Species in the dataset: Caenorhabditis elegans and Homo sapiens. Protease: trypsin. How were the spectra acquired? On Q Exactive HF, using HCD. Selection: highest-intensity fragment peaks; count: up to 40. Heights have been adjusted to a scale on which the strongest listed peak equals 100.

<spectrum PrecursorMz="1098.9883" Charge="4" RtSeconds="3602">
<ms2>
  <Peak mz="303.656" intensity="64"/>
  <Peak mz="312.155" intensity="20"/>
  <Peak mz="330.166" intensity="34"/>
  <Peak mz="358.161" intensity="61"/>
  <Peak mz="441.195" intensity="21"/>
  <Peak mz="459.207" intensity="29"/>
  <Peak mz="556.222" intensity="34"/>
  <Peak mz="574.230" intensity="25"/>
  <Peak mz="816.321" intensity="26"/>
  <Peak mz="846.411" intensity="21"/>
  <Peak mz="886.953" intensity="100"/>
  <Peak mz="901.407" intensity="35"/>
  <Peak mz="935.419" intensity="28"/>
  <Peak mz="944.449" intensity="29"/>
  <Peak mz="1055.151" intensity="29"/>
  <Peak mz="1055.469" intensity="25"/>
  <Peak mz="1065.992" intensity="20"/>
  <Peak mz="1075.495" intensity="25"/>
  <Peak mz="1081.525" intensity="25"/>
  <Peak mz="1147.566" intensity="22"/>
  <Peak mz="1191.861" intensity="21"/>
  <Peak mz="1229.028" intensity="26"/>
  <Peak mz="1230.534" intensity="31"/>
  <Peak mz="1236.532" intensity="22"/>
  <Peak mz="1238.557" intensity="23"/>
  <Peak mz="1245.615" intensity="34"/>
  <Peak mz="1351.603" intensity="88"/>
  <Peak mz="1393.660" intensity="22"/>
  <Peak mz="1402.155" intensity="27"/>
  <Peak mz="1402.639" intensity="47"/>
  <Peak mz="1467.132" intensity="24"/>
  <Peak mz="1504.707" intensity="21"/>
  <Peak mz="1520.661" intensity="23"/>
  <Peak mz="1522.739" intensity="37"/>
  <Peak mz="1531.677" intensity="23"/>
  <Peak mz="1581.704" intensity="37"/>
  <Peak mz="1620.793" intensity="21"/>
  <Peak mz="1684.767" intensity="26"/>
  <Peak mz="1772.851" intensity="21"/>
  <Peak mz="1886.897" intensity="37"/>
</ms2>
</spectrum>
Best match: DELTDLDQSNVTEETPEGEEHHPVADTENK[Carboxymethyl]ENEVEEVK
Conf.: 30%
Observed mass: 4391.924 Da
Peak labels: 1351.603: b24++, 358.161: b3, 1402.639: y24++, 901.407: b24+++, 330.166: a3, 556.222: b5-H2O, 1230.534: b11, 944.449: y16++, 1055.151: y27+++, 459.207: b4, 935.419: y24+++, 574.230: b5, 1081.525: y18++, 1467.132: y25++, 1531.677: y26++, 846.411: y7, 441.195: b4-H2O, 1772.851: y15-H2O